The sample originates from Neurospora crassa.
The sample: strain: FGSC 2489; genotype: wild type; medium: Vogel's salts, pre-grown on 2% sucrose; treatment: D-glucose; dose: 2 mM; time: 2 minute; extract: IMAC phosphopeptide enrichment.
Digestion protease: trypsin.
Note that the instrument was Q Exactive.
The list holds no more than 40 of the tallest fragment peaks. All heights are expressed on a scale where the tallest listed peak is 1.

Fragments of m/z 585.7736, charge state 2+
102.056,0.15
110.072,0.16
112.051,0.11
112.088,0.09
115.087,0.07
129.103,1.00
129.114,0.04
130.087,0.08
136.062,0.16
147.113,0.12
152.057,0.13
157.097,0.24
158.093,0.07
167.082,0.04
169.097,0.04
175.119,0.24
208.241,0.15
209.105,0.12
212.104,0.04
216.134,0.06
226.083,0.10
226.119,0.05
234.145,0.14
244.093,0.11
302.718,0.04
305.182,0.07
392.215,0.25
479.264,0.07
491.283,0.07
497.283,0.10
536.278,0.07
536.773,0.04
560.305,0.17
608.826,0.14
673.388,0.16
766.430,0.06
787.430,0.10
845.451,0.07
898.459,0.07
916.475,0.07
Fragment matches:
129.103: a2
392.215: y4
157.097: b2
560.305: y6-98
673.388: y7-98
102.056: imm E
234.145: y2
147.113: y1
244.093: int(EN)
226.083: int(EN-18)
787.430: y8-98
130.087: y1-17
491.283: y5
305.182: y3
916.475: y9-98
216.134: y2-18
Top hit: GVENLS[Phospho]VSASK (99%)
Mods: phosphorylation on S6; Elemental formula: C45H80N13O21P; Precursor error: -0.2 ppm; Matched intensity: 57%; Bonds covered: 6 of 10; Protein's organism: Neurospora crassa; Stretches of unproven order: G1-V2, E3-S6